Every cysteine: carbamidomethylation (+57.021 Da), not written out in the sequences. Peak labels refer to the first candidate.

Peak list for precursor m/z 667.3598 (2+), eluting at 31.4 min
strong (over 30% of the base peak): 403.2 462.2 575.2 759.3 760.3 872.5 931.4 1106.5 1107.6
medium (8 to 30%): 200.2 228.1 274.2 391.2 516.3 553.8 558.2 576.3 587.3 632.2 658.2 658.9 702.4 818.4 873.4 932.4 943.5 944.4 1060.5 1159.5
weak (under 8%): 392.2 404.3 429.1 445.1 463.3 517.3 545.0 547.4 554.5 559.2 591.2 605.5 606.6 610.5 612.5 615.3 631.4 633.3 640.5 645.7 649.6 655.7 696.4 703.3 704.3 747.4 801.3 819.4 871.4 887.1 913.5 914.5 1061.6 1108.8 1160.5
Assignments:
m/z 274.2: y2
m/z 403.2: y3
m/z 516.3: y4
m/z 587.3: y5
m/z 702.4: y6
m/z 759.3: y7
m/z 872.5: y8
m/z 943.5: y9
m/z 1106.5: y10
m/z 553.8: y10 2+
m/z 228.1: b2
m/z 391.2: b3
m/z 462.2: b4
m/z 575.2: b5
m/z 632.2: b6
m/z 747.4: b7
m/z 818.4: b8
m/z 931.4: b9
m/z 1060.5: b10
m/z 1159.5: b11
m/z 445.1: b4-NH3
m/z 558.2: b5-NH3
m/z 615.3: b6-NH3
m/z 801.3: b8-NH3
m/z 913.5: b9-H2O
m/z 914.5: b9-NH3
m/z 200.2: a2
m/z 547.4: a5
m/z 658.2: precursor-H2O 2+
m/z 392.2: b3 M+1
m/z 404.3: y3 M+1
m/z 463.3: b4 M+1
m/z 517.3: y4 M+1
m/z 559.2: b5-NH3 M+1
m/z 576.3: b5 M+1
m/z 633.3: b6 M+1
m/z 703.3: y6 M+1
m/z 760.3: y7 M+1
m/z 819.4: b8 M+1
m/z 873.4: y8 M+1
m/z 932.4: b9 M+1
m/z 944.4: y9 M+1
m/z 1061.6: b10 M+1
m/z 1107.6: y10 M+1
m/z 1160.5: b11 M+1
Rank 1: NIYAIGDAIEVR
How sure: 99%
PTMs: none; Chemical formula: C59H96N16O19; Theoretical neutral mass: 1332.7038 Da; Bonds covered: 10 of 11; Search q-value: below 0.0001; Observed mass: 1332.705 Da

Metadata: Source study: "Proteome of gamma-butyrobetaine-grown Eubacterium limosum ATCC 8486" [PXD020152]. The sample material stems from Eubacterium limosum. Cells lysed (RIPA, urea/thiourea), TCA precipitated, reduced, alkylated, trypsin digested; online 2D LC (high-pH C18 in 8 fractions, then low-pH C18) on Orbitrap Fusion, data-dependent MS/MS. The enzyme used for digestion was trypsin. Run on Orbitrap Fusion. The fragment scans are low resolution (about ±0.5 m/z).